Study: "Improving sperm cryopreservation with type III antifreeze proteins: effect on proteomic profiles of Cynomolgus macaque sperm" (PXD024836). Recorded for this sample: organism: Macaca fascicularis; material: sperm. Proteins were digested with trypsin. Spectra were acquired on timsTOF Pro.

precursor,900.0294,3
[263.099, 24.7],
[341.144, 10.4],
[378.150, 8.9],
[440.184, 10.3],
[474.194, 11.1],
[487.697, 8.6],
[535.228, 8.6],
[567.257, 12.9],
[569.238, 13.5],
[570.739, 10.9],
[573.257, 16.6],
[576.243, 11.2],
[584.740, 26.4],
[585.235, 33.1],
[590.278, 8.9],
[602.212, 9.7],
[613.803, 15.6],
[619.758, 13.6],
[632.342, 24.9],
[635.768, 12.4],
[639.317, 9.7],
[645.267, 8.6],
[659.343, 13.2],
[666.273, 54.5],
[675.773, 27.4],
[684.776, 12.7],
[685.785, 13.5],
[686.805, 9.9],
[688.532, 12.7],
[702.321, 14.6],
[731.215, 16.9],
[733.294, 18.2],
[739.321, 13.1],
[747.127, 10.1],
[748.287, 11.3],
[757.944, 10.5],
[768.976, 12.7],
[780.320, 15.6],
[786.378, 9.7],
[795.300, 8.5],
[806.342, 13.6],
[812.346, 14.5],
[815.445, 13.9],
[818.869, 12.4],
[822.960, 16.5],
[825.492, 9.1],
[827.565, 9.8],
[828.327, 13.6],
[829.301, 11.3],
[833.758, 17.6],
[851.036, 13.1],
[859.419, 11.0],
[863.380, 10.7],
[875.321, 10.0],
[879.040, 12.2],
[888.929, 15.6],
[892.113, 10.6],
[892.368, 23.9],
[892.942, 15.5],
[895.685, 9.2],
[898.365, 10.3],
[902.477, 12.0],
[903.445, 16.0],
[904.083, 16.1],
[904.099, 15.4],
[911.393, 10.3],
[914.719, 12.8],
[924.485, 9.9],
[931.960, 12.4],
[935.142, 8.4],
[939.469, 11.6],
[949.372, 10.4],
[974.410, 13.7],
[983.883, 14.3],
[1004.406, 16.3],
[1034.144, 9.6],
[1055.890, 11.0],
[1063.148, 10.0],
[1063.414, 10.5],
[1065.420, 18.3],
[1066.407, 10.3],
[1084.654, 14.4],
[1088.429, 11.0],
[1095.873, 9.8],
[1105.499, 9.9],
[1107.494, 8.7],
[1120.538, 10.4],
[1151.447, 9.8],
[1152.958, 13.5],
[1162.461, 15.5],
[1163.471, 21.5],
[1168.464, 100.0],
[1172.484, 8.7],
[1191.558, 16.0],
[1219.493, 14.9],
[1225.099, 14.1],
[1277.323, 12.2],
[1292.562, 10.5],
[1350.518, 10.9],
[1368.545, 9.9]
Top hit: DFNPVC(+57.02)GTDM(+15.99)ITYPNEC(+57.02)TLC(+57.02)M(+15.99)K
Probability correct: 90%
Calculated mass: 2697.0889 Da
Error: -8.4 ppm
Backbone bonds with an ion: 8 of 21
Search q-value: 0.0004
Measured neutral mass: 2697.066 Da
Ions assigned: 567.257 -> y4, 828.327 -> y6, 1168.464 -> y9, 584.740 -> y9++, 666.273 -> y10++, 1063.414 -> y17++, 263.099 -> b2, 474.194 -> b4, 573.257 -> b5, 733.294 -> b6, 1151.447 -> y9-NH3, 974.410 -> y16-H2O++, 1152.958 -> y19-NH3++, 1350.518 -> b12-NH3, 341.144 -> int. PNE